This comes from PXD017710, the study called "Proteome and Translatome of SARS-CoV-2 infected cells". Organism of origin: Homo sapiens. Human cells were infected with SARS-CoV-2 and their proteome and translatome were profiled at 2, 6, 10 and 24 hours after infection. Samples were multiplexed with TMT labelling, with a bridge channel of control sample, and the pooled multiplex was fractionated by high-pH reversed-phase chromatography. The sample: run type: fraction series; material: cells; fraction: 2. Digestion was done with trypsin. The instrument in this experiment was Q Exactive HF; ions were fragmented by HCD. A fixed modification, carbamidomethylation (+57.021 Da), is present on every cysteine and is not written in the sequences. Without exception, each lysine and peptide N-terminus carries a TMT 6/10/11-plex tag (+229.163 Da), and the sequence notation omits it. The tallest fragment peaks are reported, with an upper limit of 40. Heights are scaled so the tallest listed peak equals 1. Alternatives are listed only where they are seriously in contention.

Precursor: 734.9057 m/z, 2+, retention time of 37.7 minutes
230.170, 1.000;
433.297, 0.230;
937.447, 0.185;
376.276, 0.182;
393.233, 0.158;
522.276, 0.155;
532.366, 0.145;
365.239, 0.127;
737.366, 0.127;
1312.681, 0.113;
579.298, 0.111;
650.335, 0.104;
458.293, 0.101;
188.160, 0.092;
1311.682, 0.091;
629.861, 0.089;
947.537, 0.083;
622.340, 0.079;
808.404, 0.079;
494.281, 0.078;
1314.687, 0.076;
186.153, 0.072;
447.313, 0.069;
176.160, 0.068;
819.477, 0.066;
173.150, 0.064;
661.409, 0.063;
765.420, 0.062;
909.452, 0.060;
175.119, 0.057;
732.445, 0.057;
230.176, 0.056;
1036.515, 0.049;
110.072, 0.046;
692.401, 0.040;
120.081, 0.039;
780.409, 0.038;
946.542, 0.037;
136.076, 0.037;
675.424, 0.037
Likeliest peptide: YEGASAEVGK
Posterior probability: 99%
Close rivals: none in contention
Mods: only the fixed ones; Chemical formula: C59[13C]8H107N13[15N]2O21; Calculated mass: 1467.7975 Da; Mass error: -0.4 ppm; Bonds covered: 9 of 9; Source protein: Uveal autoantigen with coiled-coil domains and ankyrin repeats (UACA, Q9BZF9); Location: 553-562; Neutral mass: 1467.797 Da
Identified fragments: imm(Y) (136.08), tag ion (230.17), a(1) (365.24), y(1) (376.28), b(1) (393.23), y(2) (433.30), a(2) (494.28), b(2) (522.28), y(3) (532.37), b(3) (579.30), a(4) (622.34), b(4) (650.34), y(4) (661.41), y(5) (732.45), b(5) (737.37), a(6) (780.41), b(6) (808.40), y(6) (819.48), a(7) (909.45), b(7) (937.45), y(8) (947.54), b(8) (1036.52)